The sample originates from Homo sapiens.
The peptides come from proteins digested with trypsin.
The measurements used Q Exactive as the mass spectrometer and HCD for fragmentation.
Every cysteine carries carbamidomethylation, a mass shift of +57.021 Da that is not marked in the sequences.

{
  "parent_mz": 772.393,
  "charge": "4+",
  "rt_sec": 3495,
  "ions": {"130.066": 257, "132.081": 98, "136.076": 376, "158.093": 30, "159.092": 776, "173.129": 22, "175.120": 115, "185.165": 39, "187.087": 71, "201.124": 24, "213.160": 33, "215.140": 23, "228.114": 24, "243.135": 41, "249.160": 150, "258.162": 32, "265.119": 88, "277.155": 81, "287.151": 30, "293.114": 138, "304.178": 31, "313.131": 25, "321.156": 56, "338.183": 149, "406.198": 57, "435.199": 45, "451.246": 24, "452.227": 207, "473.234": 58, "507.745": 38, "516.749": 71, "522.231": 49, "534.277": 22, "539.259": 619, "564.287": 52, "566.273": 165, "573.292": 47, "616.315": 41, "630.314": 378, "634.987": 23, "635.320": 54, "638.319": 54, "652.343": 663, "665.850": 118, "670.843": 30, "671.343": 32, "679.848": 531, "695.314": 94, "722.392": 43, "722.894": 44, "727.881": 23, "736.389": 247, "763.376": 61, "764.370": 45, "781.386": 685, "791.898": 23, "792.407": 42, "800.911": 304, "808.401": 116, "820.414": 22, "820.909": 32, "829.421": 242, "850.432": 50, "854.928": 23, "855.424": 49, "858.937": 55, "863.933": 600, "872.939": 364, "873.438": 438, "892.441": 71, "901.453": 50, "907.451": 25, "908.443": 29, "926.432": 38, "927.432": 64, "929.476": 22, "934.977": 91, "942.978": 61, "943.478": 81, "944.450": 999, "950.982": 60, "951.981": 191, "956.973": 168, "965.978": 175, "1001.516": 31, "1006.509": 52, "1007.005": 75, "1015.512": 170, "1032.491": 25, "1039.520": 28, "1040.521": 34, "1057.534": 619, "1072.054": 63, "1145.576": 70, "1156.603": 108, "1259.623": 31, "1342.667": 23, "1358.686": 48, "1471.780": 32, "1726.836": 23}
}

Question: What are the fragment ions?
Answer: y(1) +R (175.120), y(2) +Y (338.183), y(3) +N (452.227), y(4) +S (539.259), y(5) +L (652.343), y(6) +E (781.386), y(7) +Y (944.450), y(8) +L (1057.534), y(9) +V (1156.603), b(2) +FR (304.178), b(3) +F (451.246), b(4) +N[+0.9840] (566.273), b(5) +E (695.314), b(6) +I (808.401), b(7)^2 +H (473.234), b(8) +S (1032.491), b(8)^2 (516.749), b(9) +L (1145.576), b(9)^2 (573.292), b(10) +N (1259.623), b(10)^2 (630.314), b(11) +V (1358.686), b(11)^2 (679.848), b(12) +L (1471.780), b(12)^2 (736.389), b(13)^2 +E (800.911), b(13)^3 (534.277), b(14)^2 +G (829.421), b(15)^2 +S (872.939), b(16)^2 +W (965.978), b(17)^2 +V (1015.512), b(18)^2 +L (1072.054), y(1)-NH3 (158.093), y(2)-NH3 (321.156), y(3)-NH3 (435.199), y(4)-NH3 (522.231), y(5)-NH3 (635.320), y(6)-H2O (763.376), y(7)-H2O (926.432), y(8)-H2O (1039.520), b(2)-NH3 (287.151), b(8)-H2O^2 (507.745), b(9)-H2O^2 (564.287), b(11)-H2O^2 (670.843), b(12)-NH3^2 (727.881), b(14)-H2O^2 (820.414), b(14)-NH3^2 (820.909), b(15)-H2O^2 (863.933), b(16)-H2O^2 (956.973), b(17)-H2O^2 (1006.509), b(17)-NH3^2 (1007.005), internal SL-CO (173.129), internal VL-CO (185.165), internal SL (201.124), internal VL (213.160), internal EI-CO (215.140), internal EI (243.135), internal LY-CO (249.160), internal YE-CO (265.119), internal LY (277.155), internal YE (293.114), internal LYE (406.198), Imm-Y (136.076), Imm-W (159.092), b(11)-H2O^2 iso1 (671.343), b(15)^2 iso1 (873.438), y(8)-H2O iso1 (1040.521)

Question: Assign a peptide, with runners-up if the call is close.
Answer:
1) FRFN[+0.9840]EIHSLNVLEGSWVLYELSNYR, secure, 99%

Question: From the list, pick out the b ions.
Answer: b2, b3, b4, b5, b6, b7, b8, b9, b10, b11, b12, b13, b14, b15, b16, b17 and b18.

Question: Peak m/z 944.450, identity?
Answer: At m/z 944.450 the ion is y(7), which denotes the last 7 residues (YELSNYR), charge 1+.

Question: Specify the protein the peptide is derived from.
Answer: Gamma-crystallin D (CRYGD, P07320), residues 116 to 140.

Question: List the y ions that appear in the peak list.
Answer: y1, y2, y3, y4, y5, y6, y7, y8 and y9.